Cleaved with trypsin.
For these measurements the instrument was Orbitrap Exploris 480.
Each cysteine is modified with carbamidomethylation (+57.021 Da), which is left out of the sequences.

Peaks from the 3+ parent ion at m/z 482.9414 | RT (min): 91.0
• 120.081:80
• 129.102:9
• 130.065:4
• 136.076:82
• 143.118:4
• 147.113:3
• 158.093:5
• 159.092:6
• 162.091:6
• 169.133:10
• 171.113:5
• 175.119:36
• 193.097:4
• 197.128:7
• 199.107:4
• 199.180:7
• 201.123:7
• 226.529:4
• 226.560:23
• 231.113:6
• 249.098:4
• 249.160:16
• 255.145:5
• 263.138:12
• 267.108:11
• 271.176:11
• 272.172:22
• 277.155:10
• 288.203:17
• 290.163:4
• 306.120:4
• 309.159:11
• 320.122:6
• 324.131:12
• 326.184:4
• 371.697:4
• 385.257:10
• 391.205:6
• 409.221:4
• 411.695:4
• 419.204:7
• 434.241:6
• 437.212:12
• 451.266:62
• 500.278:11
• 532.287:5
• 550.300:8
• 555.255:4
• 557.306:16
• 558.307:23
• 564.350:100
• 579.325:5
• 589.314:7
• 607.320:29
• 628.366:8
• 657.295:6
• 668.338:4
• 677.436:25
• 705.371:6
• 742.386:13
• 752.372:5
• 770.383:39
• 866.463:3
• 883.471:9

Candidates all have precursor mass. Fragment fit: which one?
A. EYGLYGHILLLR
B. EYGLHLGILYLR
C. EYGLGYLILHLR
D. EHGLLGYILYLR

The answer is D, EHGLLGYILYLR.

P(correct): 0.99
Peak labels: {"y1+": 175.119, "y2+": 288.203, "y3+": 451.266, "y4+": 564.350, "y5+": 677.436, "b2+": 267.108, "b3+": 324.131, "b4+": 437.212, "b5+": 550.300, "b6+": 607.320, "b7+": 770.383, "b8+": 883.471, "y1-NH3+": 158.093, "y2-NH3+": 271.176, "y3-NH3+": 434.241, "b2-H2O+": 249.098, "b3-H2O+": 306.120, "b4-H2O+": 419.204, "b5-H2O+": 532.287, "b6-H2O+": 589.314, "b7-H2O+": 752.372, "a4+": 409.221, "a6+": 579.325, "a7+": 742.386, "internal-GL-CO": 143.118, "internal-GL": 171.113, "internal-YI-CO": 249.160, "internal-YI": 277.155, "immonium Y": 136.076}